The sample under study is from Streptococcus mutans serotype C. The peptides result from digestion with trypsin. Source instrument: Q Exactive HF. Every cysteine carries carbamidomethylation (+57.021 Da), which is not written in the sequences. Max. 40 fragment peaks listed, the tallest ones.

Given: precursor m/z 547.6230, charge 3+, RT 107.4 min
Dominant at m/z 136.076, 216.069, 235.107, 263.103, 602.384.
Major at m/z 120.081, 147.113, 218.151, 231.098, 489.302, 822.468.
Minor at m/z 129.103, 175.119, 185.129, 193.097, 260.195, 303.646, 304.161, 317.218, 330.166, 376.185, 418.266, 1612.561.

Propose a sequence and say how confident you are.
  DFLATGDVGYLAASIK: near certain

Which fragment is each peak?
120.081 [imm. F], 129.103 [y(1)-H2O], 136.076 [imm. Y], 147.113 [y(1)], 185.129 [internal-LA], 235.107 [a(2)], 260.195 [y(2)], 263.103 [b(2)], 376.185 [b(3)], 418.266 [y(4)], 489.302 [y(5)], 602.384 [y(6)], 822.468 [y(8)]

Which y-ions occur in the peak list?
y1, y2, y4, y5, y6 and y8.